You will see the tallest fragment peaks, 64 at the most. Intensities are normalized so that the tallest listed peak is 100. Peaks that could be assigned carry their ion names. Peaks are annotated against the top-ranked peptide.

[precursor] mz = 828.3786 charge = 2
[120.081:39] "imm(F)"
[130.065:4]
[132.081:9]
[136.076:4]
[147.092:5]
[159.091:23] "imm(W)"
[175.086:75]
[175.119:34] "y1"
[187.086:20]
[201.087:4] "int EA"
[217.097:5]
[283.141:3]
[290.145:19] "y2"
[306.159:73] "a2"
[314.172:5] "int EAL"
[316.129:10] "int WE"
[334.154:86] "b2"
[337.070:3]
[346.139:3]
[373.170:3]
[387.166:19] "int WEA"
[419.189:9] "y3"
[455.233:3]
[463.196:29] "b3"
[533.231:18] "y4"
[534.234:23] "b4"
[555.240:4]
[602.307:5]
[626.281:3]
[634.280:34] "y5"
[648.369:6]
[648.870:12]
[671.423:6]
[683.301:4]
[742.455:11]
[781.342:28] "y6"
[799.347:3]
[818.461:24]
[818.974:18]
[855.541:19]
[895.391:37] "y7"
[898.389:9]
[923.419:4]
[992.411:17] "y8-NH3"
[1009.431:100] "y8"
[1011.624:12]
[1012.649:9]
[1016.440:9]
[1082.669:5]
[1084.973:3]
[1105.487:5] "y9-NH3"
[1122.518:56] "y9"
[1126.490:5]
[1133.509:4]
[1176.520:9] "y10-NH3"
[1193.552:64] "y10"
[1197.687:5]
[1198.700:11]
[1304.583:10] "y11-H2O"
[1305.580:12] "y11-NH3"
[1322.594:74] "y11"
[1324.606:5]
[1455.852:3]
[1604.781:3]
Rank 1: FWEALNNFTNEDR [secure, 99%]
Modifications: none; Chemical formula: C74H102N20O24; Monoisotopic mass: 1654.7376 Da; Precursor error: +3.1 ppm; Share of listed intensity explained: 71%; Bond coverage: 11 of 12; Source protein: E3 ubiquitin-protein ligase HECTD3 (HECTD3, Q5T447); Protein positions: 773-785; Residues the ladder does not order: F1-W2

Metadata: Organism(s): Homo sapiens. The technique used to fragment the peptides was HCD.